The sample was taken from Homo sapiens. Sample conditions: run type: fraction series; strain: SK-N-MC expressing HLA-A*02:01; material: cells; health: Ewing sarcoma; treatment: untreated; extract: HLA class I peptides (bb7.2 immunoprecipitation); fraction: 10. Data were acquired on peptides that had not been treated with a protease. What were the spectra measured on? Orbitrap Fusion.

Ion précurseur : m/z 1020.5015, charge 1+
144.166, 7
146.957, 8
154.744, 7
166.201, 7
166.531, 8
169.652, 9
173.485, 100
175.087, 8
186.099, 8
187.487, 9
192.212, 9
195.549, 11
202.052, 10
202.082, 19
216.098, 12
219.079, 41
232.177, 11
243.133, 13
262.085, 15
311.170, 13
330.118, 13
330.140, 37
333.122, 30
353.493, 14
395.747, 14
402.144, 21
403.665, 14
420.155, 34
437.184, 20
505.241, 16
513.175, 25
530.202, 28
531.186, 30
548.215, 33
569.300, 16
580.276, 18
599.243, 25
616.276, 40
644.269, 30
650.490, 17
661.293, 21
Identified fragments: 219.079 (b2), 330.140 (int(NSQ)), 420.155 (b4), 548.215 (b5), 531.186 (b5-NH3), 644.269 (b6-NH3), 333.122 (b3), 530.202 (b5-H2O), 661.293 (b6), 402.144 (b4-H2O)
Rank 1: AM[Oxidation]NSQILEV
Certainty: 0.99
Other candidates: n/a
Modified residues: oxidation on M2
Precursor error: -1.5 ppm
Share of listed intensity explained: 37%
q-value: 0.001
Protein match: Zinc finger protein 292 (ZNF292, O60281)
Protein positions: 1765-1773
Organism: Homo sapiens
Stretches of unproven order: A1-M2, L7-V9